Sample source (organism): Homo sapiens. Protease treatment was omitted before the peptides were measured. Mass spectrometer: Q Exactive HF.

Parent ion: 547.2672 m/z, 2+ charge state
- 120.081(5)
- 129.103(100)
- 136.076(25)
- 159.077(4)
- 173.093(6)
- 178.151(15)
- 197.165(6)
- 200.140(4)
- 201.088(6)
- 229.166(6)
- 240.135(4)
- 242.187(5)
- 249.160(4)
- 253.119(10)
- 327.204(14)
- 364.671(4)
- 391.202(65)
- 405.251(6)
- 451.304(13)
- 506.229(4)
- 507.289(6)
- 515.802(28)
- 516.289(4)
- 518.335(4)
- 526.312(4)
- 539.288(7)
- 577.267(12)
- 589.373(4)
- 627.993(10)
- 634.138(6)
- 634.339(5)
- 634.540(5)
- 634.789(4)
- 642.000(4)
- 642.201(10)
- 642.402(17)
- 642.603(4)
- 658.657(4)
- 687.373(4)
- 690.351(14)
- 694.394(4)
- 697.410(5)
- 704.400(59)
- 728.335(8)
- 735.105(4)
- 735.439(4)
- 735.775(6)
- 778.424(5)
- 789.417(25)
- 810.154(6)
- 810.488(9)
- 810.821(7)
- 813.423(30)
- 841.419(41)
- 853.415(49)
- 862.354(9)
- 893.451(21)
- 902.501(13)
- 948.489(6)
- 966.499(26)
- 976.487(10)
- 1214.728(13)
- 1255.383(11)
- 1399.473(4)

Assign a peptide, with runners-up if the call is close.
  AEDQRQLYA - good, 90%

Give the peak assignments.
mz,ion
136.076,imm. Y
173.093,a2
201.088,b2
253.119,y2
364.671,b6++
728.335,b6
778.424,y6
813.423,a7
841.419,b7
893.451,y7
Likely interfering peptide: KLYLADPM(ox)K (2+), giving b2 242.187, y3 391.202, b3 405.251, y4 506.229, b4 518.335, y5 577.267, b5 589.373, y6 690.351, b6 704.400, y7 853.415, b8 948.489, y8 966.499